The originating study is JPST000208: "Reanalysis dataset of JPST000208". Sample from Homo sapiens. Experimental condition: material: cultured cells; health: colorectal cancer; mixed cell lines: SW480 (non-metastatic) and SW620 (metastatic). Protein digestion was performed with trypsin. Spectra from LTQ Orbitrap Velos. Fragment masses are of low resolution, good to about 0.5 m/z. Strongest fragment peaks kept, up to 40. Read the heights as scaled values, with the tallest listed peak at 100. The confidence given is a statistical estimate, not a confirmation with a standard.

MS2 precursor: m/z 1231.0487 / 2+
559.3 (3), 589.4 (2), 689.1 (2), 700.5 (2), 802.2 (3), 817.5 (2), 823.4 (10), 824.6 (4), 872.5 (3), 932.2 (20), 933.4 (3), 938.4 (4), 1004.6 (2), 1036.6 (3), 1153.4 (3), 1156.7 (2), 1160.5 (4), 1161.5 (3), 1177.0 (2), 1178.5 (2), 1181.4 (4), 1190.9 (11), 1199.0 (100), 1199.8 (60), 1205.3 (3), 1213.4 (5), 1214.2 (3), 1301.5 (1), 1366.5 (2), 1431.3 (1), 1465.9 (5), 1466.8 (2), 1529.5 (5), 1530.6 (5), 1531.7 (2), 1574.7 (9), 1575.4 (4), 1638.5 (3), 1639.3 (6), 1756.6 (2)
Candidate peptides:
* IRC(+57.02)EEEDVEM(+15.99)SEDAYTVLTR (0.90)
Formula: C100H161N27O41S2 | Cleavages seen: 5 of 19 | From protein: RuvB-like 2 (RUVBL2, Q9Y230) | Position in protein: 373-392 | Organism: Homo sapiens | Precursor neutral mass: 2460.083 Da
Peak labels:
559.3 3 b(4)+
589.4 2 ?
689.1 2 ?
700.5 2 ?
802.2 3 ?
817.5 2 ?
823.4 10 y(7)+
824.6 4 ?
872.5 3 ?
932.2 20 b(7)+
933.4 3 ?
938.4 4 y(8)+
1004.6 2 ?
1036.6 3 ?
1153.4 3 ?
1156.7 2 ?
1160.5 4 b(9)+
1161.5 3 b(9)+ iso1
1177.0 2 ?
1178.5 2 ?
1181.4 4 ?
1190.9 11 ?
1199.0 100 ?
1199.8 60 ?
1205.3 3 ?
1213.4 5 ?
1214.2 3 ?
1301.5 1 ?
1366.5 2 ?
1431.3 1 ?
1465.9 5 ?
1466.8 2 ?
1529.5 5 y(13)+
1530.6 5 y(13)+ iso1
1531.7 2 ?
1574.7 9 ?
1575.4 4 ?
1638.5 3 b(13)+
1639.3 6 ?
1756.6 2 ?